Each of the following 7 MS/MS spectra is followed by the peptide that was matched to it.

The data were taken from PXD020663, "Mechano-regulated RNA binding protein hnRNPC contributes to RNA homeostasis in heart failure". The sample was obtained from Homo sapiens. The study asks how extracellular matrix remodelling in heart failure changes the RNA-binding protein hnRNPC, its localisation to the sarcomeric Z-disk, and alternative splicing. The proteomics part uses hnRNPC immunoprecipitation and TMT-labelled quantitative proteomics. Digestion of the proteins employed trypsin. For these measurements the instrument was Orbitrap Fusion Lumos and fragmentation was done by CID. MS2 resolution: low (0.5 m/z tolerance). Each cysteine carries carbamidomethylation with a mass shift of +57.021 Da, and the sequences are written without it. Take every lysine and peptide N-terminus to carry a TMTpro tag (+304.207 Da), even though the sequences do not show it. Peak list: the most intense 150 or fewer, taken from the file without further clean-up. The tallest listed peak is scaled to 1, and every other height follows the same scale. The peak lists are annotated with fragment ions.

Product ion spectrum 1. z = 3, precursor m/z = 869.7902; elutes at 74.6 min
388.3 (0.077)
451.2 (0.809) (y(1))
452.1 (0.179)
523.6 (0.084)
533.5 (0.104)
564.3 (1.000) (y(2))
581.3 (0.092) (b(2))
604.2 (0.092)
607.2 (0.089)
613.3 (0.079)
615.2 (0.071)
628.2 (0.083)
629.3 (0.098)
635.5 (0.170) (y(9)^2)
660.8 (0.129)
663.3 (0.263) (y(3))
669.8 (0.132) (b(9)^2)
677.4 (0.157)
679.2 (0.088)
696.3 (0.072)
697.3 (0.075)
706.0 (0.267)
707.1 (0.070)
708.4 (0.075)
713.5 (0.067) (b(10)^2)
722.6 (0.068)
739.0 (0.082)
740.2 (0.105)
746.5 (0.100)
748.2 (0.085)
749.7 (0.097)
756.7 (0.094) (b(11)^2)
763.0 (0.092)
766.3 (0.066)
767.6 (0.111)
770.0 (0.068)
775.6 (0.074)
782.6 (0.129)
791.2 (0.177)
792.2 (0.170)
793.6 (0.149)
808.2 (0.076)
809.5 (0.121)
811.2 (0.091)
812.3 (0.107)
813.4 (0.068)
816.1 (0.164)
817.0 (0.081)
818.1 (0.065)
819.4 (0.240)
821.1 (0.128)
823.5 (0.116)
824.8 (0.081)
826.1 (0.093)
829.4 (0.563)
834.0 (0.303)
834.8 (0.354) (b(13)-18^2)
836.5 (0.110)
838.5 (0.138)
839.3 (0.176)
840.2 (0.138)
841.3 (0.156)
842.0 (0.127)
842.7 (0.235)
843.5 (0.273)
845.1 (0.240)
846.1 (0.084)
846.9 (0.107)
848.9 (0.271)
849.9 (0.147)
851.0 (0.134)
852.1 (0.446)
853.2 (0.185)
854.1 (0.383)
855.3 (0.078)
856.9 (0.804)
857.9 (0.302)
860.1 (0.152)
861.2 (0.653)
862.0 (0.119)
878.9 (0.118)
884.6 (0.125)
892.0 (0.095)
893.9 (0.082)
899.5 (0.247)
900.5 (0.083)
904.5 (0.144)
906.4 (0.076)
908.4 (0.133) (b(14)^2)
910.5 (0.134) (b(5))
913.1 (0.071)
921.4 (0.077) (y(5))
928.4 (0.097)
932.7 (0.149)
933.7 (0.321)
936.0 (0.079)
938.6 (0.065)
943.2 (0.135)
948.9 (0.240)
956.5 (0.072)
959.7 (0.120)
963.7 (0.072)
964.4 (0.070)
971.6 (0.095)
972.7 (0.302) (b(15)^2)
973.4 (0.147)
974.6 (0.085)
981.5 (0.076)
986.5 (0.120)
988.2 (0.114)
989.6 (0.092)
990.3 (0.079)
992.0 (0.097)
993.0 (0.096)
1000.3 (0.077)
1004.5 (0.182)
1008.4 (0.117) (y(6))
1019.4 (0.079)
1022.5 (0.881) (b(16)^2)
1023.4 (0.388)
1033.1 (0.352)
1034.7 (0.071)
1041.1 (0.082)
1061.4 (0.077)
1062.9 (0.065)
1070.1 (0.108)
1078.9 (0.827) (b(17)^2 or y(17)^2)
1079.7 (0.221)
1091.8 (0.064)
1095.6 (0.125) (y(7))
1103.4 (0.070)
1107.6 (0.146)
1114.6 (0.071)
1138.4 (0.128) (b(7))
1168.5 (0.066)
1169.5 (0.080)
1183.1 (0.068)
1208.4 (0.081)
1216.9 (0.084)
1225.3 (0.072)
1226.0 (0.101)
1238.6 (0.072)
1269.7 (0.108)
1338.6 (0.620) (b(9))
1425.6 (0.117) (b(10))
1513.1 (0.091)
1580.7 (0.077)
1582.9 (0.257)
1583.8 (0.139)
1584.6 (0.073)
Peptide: FENQSLDSISSSSEEVLK (high)
Mods: only the fixed ones
Chemical formula: C100[13C]14H185N23[15N]4O41
Error: -3.2 ppm
Share of listed intensity explained: 26%
Bond coverage: 12 of 17
Protein: Xin actin-binding repeat-containing protein 2 (XIRP2, A4UGR9)
Location: 1029-1046
Organism: Homo sapiens

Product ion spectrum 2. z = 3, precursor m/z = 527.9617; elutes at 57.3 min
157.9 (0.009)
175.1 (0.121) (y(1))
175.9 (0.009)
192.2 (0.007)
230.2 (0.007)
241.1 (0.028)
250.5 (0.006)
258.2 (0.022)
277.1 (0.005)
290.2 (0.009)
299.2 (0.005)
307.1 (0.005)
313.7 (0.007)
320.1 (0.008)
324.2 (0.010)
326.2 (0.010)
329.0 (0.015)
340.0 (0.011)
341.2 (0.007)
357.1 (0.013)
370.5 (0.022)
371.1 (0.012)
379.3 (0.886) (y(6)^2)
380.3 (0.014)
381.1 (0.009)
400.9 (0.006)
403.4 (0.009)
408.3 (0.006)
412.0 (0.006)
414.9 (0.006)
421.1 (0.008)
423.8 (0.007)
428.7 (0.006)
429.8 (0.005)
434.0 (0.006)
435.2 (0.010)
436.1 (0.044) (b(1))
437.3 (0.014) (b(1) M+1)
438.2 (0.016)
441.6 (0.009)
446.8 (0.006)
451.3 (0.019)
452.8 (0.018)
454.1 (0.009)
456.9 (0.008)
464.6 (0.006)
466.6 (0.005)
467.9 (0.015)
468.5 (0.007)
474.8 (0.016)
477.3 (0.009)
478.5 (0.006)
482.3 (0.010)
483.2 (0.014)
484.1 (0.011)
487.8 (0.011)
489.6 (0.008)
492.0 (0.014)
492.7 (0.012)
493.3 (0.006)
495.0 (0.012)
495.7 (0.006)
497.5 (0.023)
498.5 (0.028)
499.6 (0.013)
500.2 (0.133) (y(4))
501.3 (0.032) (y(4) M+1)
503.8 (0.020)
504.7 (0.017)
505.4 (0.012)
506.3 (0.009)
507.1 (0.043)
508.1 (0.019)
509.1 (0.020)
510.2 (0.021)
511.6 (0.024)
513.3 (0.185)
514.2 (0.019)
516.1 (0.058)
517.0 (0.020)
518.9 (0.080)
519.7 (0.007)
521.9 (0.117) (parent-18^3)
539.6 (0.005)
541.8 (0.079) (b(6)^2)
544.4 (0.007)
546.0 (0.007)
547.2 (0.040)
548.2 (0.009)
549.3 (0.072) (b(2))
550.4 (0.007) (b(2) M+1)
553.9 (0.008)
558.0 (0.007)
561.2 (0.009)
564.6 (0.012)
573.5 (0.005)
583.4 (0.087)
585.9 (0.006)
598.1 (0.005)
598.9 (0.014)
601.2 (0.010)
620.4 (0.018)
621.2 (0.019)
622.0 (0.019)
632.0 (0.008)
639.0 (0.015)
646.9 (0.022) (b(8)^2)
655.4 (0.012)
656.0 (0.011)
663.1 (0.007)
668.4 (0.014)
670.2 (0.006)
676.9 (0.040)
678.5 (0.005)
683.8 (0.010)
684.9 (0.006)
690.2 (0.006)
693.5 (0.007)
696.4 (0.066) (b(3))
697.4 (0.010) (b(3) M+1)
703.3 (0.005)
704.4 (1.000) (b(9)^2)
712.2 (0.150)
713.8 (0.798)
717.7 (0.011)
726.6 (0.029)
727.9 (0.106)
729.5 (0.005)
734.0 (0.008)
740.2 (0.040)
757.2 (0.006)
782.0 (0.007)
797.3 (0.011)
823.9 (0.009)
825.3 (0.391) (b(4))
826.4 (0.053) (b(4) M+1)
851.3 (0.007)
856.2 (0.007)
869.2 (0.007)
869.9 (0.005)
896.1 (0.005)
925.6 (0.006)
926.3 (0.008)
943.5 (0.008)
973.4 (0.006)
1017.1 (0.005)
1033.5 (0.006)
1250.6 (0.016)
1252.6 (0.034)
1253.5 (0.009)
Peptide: MLFETRPLDR (high)
Mods: only the fixed ones
Chemical formula: C64[13C]7H117N17[15N]2O19S
Error: -2.3 ppm
Share of listed intensity explained: 51%
Bond coverage: 7 of 9
Protein: Xin actin-binding repeat-containing protein 1 (XIRP1, Q702N8)
Location: 193-202
Organism: Homo sapiens

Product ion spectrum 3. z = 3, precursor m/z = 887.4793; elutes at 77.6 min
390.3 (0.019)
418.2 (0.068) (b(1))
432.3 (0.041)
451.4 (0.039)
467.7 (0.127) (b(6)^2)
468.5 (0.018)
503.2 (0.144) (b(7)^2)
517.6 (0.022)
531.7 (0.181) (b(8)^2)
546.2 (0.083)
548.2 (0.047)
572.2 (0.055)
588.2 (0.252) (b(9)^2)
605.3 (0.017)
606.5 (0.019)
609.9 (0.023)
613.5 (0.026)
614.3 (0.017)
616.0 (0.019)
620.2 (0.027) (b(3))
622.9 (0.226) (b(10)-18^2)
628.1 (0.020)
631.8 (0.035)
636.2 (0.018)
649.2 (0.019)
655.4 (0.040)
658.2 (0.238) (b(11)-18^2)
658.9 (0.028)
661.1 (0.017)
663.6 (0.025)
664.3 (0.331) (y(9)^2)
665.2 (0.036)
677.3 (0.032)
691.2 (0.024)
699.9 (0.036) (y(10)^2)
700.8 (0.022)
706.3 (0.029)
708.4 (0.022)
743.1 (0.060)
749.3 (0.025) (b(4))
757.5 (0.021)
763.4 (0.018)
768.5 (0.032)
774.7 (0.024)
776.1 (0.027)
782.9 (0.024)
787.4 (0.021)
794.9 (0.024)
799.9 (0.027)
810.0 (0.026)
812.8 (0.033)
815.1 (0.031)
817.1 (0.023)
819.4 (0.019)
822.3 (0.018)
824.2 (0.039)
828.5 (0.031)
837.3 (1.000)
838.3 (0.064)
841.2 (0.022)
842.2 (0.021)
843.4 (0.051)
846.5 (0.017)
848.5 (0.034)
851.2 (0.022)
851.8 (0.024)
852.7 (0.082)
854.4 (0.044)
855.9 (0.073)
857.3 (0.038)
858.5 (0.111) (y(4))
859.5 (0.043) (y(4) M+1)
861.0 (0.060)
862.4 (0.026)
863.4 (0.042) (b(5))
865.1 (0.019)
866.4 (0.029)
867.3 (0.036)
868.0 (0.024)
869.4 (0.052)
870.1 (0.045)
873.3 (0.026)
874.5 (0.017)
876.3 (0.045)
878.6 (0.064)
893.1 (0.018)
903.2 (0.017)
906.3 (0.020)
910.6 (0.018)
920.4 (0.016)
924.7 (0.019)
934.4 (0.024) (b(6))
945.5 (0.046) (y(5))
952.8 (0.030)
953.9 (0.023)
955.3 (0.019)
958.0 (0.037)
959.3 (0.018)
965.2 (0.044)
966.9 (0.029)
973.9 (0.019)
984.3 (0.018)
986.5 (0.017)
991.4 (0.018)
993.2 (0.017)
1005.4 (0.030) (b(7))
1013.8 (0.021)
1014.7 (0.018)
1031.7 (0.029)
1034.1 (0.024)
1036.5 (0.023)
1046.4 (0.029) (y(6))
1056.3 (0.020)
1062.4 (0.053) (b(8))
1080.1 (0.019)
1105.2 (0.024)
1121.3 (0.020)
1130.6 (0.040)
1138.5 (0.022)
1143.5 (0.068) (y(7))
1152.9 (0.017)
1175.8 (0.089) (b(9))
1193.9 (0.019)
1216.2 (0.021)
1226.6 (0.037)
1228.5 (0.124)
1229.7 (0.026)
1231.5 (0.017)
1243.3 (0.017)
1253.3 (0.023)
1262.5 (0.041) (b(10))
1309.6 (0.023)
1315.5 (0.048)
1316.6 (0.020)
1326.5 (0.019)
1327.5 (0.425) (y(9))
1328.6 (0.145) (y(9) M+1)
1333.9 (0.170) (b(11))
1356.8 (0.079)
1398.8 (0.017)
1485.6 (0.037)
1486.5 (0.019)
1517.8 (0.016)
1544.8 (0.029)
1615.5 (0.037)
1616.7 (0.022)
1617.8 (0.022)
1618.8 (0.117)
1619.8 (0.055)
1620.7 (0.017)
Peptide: IMAENAAGISAPSPTSPFYK (high)
Mods: only the fixed ones
Chemical formula: C108[13C]14H192N24[15N]4O35S
Error: -0.6 ppm
Share of listed intensity explained: 38%
Bond coverage: 14 of 19
Protein: Titin (TTN, Q8WZ42)
Location: 22656-22675
Organism: Homo sapiens

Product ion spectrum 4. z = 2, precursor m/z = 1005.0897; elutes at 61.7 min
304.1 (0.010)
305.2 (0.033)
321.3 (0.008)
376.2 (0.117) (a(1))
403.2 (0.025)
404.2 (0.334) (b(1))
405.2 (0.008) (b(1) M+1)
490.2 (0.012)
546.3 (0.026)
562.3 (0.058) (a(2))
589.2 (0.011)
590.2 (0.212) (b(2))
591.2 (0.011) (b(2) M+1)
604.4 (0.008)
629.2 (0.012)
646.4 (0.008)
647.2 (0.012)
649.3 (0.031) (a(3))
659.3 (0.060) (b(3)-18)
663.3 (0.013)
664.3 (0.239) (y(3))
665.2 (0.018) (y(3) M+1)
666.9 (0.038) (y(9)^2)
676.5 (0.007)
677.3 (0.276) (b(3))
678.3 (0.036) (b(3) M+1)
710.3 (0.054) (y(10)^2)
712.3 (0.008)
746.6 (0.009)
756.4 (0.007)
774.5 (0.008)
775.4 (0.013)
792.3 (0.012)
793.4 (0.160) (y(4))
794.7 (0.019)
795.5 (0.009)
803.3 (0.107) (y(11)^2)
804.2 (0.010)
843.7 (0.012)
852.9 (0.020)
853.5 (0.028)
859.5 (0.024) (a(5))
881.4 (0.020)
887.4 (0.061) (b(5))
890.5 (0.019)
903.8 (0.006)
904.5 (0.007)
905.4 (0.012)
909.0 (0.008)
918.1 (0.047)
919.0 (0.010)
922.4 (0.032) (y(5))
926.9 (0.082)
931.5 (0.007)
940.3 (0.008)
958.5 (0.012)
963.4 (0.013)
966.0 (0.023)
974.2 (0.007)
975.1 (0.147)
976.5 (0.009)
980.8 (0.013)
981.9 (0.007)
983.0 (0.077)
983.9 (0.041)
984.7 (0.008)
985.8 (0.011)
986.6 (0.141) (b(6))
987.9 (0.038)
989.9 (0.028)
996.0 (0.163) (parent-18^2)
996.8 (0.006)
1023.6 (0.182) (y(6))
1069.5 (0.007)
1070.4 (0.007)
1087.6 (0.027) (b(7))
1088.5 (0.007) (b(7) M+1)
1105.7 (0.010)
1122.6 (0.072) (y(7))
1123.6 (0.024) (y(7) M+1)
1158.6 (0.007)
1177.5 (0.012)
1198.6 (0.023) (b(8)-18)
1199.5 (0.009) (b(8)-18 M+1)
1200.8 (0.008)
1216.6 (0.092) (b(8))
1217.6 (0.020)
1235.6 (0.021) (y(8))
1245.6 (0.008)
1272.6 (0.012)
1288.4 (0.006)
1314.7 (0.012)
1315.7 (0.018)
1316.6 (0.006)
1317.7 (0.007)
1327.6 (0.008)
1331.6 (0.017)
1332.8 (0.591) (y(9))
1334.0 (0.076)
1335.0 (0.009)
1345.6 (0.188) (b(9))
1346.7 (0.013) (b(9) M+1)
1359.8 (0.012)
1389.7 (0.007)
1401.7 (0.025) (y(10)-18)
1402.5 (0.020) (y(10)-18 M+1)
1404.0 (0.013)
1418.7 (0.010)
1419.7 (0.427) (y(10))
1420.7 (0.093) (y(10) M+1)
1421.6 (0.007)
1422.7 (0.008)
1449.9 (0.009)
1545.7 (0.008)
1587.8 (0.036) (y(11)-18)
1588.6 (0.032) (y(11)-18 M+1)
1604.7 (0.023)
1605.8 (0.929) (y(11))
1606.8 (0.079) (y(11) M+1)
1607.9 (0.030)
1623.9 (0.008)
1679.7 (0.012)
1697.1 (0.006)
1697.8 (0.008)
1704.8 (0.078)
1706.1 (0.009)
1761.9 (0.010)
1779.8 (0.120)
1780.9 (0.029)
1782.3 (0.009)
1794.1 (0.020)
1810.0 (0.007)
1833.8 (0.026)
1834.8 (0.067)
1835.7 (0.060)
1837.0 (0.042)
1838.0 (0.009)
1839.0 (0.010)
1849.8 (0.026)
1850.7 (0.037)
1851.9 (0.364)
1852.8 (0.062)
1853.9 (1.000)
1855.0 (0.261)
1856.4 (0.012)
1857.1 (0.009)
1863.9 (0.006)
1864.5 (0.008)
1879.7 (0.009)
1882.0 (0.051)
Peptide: VWSPLVTEEGKR (high)
Mods: only the fixed ones
Chemical formula: C79[13C]14H151N19[15N]4O25
Error: +2.3 ppm
Share of listed intensity explained: 57%
Bond coverage: 9 of 11
Protein: PDZ and LIM domain protein 1 (PDLIM1, O00151)
Location: 88-99
Organism: Homo sapiens

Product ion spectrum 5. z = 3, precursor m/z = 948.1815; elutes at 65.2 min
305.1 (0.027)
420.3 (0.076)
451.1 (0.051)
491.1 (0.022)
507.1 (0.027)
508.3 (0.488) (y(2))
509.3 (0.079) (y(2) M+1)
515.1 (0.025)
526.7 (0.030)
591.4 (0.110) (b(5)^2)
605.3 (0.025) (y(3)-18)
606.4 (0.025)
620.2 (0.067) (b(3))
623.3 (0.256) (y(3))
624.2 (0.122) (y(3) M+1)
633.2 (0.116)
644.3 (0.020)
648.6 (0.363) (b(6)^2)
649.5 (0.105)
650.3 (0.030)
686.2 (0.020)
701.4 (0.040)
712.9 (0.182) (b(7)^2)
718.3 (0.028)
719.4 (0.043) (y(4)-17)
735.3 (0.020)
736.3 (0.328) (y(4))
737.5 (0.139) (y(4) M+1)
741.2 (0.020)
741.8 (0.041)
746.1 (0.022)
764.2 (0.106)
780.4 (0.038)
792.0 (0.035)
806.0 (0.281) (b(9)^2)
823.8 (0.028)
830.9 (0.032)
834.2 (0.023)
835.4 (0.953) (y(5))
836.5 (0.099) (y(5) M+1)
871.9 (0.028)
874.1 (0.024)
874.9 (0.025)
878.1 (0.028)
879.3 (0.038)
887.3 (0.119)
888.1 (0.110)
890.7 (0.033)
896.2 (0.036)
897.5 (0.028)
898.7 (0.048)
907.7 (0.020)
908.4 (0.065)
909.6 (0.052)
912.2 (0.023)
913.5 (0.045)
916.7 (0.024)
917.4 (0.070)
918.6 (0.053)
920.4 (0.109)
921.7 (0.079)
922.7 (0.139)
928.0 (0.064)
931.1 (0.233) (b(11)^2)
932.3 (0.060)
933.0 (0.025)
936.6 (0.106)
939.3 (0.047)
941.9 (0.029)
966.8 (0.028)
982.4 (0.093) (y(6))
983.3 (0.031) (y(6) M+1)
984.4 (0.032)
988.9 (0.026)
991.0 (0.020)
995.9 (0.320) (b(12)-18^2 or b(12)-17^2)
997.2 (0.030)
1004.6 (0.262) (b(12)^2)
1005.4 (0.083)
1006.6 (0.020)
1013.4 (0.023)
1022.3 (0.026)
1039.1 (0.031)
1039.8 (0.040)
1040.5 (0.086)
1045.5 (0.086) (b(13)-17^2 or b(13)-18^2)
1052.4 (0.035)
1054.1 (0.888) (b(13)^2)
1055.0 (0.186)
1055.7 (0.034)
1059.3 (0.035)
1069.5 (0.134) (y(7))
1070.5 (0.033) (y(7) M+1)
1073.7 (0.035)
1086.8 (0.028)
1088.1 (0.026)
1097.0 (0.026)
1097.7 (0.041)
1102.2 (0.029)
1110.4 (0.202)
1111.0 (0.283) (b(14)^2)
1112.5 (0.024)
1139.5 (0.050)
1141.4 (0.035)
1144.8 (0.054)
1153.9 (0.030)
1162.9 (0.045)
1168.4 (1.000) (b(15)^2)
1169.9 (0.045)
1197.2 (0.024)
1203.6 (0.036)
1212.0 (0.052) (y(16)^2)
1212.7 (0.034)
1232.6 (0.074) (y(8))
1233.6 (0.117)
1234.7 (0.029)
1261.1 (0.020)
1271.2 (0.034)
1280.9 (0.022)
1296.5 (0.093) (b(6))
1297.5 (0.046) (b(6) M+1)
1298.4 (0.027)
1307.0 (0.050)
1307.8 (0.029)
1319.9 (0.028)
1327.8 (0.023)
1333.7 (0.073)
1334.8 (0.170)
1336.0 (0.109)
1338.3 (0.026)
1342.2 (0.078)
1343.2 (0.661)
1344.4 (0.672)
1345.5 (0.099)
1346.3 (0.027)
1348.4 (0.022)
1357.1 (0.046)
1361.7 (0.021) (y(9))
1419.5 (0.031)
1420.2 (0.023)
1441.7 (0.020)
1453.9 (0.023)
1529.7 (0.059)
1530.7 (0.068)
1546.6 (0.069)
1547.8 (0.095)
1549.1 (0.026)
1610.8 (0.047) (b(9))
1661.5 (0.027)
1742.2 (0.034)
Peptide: DVTKEDQGEYSFVIDGK (high)
Mods: only the fixed ones
Chemical formula: C108[13C]21H203N23[15N]6O41
Error: +0.3 ppm
Share of listed intensity explained: 51%
Bond coverage: 13 of 16
Protein: Titin (TTN, Q8WZ42)
Location: 2327-2343
Organism: Homo sapiens

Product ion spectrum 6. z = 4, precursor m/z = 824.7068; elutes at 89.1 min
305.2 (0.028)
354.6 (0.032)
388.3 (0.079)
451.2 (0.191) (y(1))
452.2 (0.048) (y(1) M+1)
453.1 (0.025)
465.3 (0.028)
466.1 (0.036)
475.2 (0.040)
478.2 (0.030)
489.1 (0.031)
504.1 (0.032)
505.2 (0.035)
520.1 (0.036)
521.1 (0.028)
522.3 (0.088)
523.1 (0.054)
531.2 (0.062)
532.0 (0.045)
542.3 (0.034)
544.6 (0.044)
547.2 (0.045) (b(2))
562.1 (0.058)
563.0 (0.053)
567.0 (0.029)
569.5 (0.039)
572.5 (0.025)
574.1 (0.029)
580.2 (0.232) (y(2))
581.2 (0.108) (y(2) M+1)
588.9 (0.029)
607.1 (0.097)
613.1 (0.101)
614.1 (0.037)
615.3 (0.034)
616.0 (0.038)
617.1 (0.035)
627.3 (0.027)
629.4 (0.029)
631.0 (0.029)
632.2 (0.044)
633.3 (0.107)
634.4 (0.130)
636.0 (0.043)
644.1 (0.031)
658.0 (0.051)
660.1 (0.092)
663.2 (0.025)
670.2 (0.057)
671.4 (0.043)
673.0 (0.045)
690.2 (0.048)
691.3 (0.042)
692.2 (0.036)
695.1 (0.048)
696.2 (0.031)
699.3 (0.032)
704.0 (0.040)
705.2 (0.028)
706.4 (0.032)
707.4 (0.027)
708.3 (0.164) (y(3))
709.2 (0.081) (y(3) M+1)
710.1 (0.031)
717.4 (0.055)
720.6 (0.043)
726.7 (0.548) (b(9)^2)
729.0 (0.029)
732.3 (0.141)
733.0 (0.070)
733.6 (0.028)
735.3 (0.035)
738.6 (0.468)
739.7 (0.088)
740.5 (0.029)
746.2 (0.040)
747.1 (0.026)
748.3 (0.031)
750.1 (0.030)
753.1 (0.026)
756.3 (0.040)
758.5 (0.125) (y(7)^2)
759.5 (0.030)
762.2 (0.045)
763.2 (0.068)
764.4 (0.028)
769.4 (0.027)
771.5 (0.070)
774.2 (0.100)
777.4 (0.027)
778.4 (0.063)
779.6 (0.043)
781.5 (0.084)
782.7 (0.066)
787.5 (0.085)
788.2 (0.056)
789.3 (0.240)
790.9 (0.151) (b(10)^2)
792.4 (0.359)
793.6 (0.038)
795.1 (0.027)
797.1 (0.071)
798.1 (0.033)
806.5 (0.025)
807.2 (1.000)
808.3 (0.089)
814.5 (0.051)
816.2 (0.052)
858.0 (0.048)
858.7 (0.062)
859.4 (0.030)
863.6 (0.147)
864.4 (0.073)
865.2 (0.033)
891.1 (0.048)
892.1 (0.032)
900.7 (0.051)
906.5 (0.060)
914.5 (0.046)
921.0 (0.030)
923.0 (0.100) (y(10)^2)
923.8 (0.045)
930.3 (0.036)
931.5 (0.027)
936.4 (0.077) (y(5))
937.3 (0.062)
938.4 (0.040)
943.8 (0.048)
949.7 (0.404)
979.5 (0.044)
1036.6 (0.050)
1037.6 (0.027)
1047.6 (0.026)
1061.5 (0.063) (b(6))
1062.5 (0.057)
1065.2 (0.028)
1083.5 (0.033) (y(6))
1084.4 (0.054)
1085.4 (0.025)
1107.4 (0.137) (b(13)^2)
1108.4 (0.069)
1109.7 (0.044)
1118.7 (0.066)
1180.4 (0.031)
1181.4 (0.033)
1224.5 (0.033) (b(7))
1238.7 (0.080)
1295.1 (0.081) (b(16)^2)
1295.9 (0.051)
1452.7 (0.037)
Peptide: ELWQSIYNLEAEKFDLQEK (high)
Mods: only the fixed ones
Chemical formula: C133[13C]21H238N28[15N]6O44
Error: +0.7 ppm
Share of listed intensity explained: 21%
Bond coverage: 11 of 18
Protein: Troponin T, cardiac muscle (TNNT2, P45379)
Location: 245-263
Organism: Homo sapiens

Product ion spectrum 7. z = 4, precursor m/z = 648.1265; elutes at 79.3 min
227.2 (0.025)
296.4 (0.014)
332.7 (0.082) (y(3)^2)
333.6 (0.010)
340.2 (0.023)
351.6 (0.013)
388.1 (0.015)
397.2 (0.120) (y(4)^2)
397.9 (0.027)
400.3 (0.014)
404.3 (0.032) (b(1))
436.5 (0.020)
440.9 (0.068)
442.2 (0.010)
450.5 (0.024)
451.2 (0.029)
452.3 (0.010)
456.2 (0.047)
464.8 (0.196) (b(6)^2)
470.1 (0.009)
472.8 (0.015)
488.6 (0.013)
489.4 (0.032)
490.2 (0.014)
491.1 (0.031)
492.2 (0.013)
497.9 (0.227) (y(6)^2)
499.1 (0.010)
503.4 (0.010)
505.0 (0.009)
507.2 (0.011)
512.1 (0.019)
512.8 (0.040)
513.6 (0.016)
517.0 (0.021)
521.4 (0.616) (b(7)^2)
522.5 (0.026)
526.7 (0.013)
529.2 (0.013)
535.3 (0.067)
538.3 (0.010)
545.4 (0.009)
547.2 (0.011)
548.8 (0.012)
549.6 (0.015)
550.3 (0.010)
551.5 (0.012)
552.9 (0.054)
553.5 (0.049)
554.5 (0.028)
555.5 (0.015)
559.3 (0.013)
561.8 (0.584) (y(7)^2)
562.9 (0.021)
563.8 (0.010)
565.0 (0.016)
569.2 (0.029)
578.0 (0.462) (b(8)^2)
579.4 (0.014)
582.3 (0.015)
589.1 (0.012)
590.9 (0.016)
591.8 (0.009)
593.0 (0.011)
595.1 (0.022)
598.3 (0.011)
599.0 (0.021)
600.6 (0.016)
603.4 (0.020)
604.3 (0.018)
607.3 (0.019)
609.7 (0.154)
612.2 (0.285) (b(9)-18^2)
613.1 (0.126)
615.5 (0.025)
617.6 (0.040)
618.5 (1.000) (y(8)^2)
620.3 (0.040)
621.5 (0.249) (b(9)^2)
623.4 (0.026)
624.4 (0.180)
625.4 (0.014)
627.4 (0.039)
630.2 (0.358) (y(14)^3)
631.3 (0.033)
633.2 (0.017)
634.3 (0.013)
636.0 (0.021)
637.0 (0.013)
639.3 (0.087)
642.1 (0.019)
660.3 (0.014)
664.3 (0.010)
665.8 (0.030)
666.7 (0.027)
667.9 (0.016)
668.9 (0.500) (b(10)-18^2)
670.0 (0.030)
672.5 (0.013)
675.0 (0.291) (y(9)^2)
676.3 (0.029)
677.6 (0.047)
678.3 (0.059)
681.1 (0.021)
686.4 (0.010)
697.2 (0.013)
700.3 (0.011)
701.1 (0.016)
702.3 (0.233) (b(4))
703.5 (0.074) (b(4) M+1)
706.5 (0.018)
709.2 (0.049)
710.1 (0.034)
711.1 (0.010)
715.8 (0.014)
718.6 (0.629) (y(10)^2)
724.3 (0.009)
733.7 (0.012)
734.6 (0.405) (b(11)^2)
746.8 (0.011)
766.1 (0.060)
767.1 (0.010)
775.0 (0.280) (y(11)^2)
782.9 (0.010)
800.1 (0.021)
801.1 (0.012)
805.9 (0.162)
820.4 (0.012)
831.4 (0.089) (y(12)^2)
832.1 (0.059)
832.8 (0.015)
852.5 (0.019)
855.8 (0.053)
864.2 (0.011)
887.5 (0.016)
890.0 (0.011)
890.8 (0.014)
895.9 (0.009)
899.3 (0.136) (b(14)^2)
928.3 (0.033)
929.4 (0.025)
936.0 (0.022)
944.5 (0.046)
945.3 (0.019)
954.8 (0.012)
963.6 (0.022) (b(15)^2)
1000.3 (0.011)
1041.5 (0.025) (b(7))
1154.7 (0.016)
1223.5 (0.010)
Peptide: VSPNPELLSLLQNSEGKR (high)
Mods: only the fixed ones
Chemical formula: C101[13C]14H195N27[15N]4O35
Error: -0.5 ppm
Share of listed intensity explained: 68%
Bond coverage: 11 of 17
Protein: Synaptopodin-2 (SYNPO2, Q9UMS6)
Location: 704-721
Organism: Homo sapiens